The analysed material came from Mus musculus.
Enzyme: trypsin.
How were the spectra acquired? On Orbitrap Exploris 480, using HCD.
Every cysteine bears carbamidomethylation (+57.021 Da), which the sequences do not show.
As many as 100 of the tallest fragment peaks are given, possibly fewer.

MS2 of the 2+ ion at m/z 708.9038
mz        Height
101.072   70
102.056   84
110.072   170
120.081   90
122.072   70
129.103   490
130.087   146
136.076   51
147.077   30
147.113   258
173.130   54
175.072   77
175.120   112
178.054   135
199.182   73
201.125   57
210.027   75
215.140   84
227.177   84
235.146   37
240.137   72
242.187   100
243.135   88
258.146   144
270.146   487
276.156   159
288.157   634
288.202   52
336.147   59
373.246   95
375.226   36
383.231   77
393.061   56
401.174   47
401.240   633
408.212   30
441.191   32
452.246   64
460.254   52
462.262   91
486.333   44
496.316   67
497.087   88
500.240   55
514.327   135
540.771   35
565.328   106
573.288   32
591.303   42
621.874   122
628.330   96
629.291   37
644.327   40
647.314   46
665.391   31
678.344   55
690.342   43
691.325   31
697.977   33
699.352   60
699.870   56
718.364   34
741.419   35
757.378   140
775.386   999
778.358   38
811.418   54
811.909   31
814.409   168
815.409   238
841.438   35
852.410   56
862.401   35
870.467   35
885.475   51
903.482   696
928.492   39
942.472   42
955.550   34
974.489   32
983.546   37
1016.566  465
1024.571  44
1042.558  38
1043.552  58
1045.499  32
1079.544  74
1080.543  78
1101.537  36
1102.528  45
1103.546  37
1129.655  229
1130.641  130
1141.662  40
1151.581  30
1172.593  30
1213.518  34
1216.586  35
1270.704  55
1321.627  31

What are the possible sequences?
SSILIKPSESVEK (0.99)

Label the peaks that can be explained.
775.386 (y7) | 903.482 (y8) | 288.157 (b3) | 401.240 (b4) | 129.103 (y1-H2O) | 270.146 (b3-H2O) | 1016.566 (y9) | 147.113 (y1) | 1129.655 (y10) | 276.156 (y2) | 130.087 (y1-NH3) | 258.146 (y2-H2O) | 757.378 (y7-H2O) | 514.327 (b5) | 621.874 (y11²⁺) | 565.328 (y10²⁺) | 242.187 (int IK) | 373.246 (a4) | 462.262 (y4) | 227.177 (int IL) | 102.056 (imm E) | 383.231 (b4-H2O) | 175.072 (b2) | 199.182 (int IL-CO) | 496.316 (b5-H2O) | 452.246 (y8²⁺) | 201.125 (int SI) | 1270.704 (b12) | 500.240 (int PSESV) | 678.344 (y6) | 173.130 (int SI-CO) | 885.475 (y8-H2O) | 486.333 (a5) | 1024.571 (b10-H2O) | 591.303 (y5) | 1141.662 (b11) | 375.226 (y3) | 955.550 (b9) | 573.288 (y5-H2O) | 665.391 (y12²⁺) | 147.077 (a2)

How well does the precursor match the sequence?
Calculated m/z: 708.9009; error: +4.2 ppm.

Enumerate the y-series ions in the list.
y1, y2, y3, y4, y5, y6, y7, y8, y9, y10, y11 and y12.

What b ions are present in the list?
b2, b3, b4, b5, b9, b11 and b12.

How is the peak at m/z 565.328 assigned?
m/z 565.328 = y10²⁺; the last 10 residues (LIKPSESVEK), charge 2+.